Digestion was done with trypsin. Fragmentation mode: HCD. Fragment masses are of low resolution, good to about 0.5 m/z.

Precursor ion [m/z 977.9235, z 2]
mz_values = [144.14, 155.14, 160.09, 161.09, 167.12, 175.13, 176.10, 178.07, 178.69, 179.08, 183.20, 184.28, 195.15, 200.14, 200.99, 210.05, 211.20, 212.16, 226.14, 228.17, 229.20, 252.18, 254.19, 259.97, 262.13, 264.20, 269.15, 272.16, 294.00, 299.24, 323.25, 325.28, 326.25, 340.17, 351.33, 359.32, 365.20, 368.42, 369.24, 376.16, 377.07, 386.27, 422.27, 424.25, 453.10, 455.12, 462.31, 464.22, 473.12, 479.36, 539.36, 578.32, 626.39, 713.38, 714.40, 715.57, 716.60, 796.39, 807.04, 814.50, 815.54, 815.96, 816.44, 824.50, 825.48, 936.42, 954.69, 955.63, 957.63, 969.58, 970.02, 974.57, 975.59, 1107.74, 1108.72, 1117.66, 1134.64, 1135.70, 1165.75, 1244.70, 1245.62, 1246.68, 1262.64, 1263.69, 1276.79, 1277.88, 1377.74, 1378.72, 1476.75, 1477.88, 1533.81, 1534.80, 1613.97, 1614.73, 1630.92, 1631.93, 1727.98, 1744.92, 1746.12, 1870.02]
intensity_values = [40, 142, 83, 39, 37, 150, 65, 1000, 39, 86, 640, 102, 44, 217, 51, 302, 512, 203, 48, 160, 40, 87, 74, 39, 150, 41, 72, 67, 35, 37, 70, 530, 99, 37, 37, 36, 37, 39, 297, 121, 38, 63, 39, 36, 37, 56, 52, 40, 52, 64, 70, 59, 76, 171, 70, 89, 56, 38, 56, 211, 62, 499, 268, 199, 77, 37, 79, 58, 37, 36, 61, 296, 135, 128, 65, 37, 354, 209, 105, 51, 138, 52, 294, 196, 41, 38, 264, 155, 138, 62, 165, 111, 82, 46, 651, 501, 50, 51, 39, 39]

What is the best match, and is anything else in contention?
PINPGVDQC[+57.0215]C[+57.0215]TSSYSNR
Match probability: 99%
Lower-ranked matches: none found

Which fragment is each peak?
1630.92	y14+
183.20	a2+
325.28	b3+
211.20	b2+
1631.93	y14+ isotope
815.96	y14++
1134.64	y9+
974.57	y8+
1262.64	y10+
1377.74	y11+
814.50	y7+
1135.70	y9+ isotope
1263.69	y10+ isotope
713.38	y6+
1533.81	y13+
1378.72	y11+ isotope
175.13	y1+
1245.62	y10-NH3+
1476.75	y12+
975.59	y8+ isotope
376.16	y3+
1534.80	y13+ isotope
626.39	y5+
714.40	y6+ isotope
539.36	y4+
479.36	b5+
1477.88	y12+ isotope
815.54	y7+ isotope
578.32	b6+
1246.68	y10-NH3+ isotope
462.31	b5-NH3+
1744.92	y15+
1244.70	y10-H2O+
422.27	b4+
377.07	y3+ isotope
1117.66	y9-NH3+
957.63	y8-NH3+
359.32	y3-NH3+

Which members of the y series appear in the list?
y1, y3, y4, y5, y6, y7, y8, y9, y10, y11, y12, y13, y14 and y15.